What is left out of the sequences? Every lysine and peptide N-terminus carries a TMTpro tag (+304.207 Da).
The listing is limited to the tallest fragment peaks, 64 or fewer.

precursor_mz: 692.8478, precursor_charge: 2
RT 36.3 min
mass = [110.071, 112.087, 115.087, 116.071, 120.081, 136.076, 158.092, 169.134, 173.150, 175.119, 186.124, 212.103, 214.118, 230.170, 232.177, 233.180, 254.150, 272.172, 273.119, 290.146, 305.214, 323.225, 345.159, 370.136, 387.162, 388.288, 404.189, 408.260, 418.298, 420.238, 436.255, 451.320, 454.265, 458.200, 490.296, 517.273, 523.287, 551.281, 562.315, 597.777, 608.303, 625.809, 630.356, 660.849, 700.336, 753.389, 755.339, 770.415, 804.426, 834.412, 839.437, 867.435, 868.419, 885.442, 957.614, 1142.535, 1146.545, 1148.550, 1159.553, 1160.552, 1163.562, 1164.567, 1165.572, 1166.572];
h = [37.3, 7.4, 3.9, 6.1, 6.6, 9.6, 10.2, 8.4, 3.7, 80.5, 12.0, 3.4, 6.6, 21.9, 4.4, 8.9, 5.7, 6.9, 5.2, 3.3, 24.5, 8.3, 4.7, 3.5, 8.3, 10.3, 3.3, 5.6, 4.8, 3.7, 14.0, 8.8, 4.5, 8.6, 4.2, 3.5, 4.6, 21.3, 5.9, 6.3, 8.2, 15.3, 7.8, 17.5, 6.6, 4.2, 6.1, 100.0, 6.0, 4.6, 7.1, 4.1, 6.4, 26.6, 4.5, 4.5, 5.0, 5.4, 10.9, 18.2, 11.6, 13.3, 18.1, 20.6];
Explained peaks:
  112.087 Imm-R-17
  158.092 y1-17
  175.119 y1
  273.119 y2-17
  290.146 y2
  305.214 whole tag
  387.162 y3-17
  404.189 y3
  408.260 a1
  436.255 b1
  517.273 y4
  523.287 a2
  551.281 b2
  608.303 b3
  630.356 y5
  660.849 p-64^2
  755.339 b4
  770.415 y7-64
  804.426 b5-64
  834.412 y7
  868.419 b5
  885.442 y8-64
Putative peptide: MN(+0.98)GM(+15.99)LLNDR [firm, 99%]
Elemental formula: C50[13C]7H98N14[15N]2O19S2
Monoisotopic mass: 1383.6811 Da
Precursor mass error: -0.0 ppm
Matched intensity: 50%
Cleavages seen: 8 of 8
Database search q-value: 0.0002
Precursor neutral mass: 1383.681 Da

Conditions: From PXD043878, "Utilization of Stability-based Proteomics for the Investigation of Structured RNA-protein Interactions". The sample was sourced from Homo sapiens. Protein digestion was performed with trypsin. Data were collected with HCD fragmentation on Orbitrap Exploris 480.